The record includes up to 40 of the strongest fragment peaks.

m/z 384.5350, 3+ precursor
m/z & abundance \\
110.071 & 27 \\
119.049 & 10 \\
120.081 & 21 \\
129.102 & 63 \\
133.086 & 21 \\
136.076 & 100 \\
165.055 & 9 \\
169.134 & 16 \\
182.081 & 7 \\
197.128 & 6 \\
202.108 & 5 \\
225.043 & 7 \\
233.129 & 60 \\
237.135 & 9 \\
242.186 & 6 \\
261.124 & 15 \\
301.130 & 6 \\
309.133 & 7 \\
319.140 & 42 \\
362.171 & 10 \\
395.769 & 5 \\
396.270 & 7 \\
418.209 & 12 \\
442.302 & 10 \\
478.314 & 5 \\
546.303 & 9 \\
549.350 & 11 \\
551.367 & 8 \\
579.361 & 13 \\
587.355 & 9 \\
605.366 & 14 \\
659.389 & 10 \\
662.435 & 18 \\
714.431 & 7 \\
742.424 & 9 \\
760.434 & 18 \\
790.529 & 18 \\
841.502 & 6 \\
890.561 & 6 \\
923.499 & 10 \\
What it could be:
1. MPYTLKVHY, 99%
Calculated monoisotopic mass: 1150.5845 Da; Error: -1.2 ppm; From protein: Neutrophil cytosol factor 2 (NCF2, P19878); Protein's organism: Homo sapiens; Measured neutral mass: 1150.583 Da; Order not shown by the fragments: M1-P2
Ion assignments:
ion	m/z
imm(H)	110.071
imm(Y)	136.076
y1	182.081
y2-H2O	301.130
y2	319.140
internal PYT	362.171
y3	418.209
internal TLKV	442.302
internal LKVH	478.314
y4	546.303
y5	659.389
y6-H2O	742.424
y6	760.434
y7	923.499

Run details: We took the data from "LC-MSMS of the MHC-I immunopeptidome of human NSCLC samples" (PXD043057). Source species: Homo sapiens. Experimental condition: material: lung tumor tissue; clinical group: non-small cell lung carcinoma; extract: MHC class I immunoprecipitation (W6/32), eluted peptides. Enzyme field: none; sample not digested. Acquisition instrument: orbitrap.